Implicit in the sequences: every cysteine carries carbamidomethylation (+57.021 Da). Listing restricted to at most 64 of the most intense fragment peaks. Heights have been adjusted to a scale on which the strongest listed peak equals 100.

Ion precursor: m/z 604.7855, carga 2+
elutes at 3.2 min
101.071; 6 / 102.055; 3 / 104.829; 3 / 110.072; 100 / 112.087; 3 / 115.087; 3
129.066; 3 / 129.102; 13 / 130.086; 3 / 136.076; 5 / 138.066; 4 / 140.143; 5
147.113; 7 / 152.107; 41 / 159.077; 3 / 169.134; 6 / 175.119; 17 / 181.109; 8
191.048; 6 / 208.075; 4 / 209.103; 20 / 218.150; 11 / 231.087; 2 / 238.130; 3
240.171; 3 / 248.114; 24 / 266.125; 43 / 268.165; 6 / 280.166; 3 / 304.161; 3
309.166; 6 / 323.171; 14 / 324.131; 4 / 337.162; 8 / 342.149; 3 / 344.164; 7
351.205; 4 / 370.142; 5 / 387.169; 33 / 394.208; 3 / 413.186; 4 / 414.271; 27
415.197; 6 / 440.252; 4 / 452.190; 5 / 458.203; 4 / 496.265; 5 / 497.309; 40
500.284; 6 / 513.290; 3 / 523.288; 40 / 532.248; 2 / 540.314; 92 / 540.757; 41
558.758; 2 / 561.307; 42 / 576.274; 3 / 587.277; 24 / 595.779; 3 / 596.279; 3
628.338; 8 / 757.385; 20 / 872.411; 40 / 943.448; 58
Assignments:
| m/z | ion |
|---|---|
| 101.071 | a2 |
| 102.055 | imm. E |
| 110.072 | imm. H |
| 112.087 | imm. R-NH3 |
| 129.066 | b2 |
| 175.119 | y1 |
| 181.109 | internal-AH-CO |
| 209.103 | internal-AH |
| 238.130 | a3 |
| 248.114 | b3-H2O |
| 266.125 | b3 |
| 304.161 | y2 |
| 309.166 | a4 |
| 324.131 | internal-HAD |
| 337.162 | b4 |
| 452.190 | b5 |
| 500.284 | y3 |
| 532.248 | y8-NH3^2 |
| 540.757 | y8^2 |
| 576.274 | y9^2 |
| 595.779 | p-H2O^2 |
| 596.279 | p-NH3^2 |
| 628.338 | y4 |
| 757.385 | y5 |
| 872.411 | y6 |
| 943.448 | y7 |
Putative peptide: GAHADEQK(cr)ER
P(correct): 0.99
Modified residues: crotonylation on K8
Elemental formula: C49H77N17O19
Calculated mass: 1207.5582 Da
Error: -1.4 ppm
Backbone bonds with an ion: 9 of 9
Protein match: Small heat shock protein IbpA (ibpA, P0C055)
Organism: Escherichia coli
Precursor neutral mass: 1207.556 Da
Order taken from the database: none

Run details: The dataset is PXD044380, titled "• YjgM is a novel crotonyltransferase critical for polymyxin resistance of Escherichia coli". The origin of the sample is Escherichia coli. The peptides result from digestion with trypsin. MS2 spectra: HCD, acquired on Q Exactive.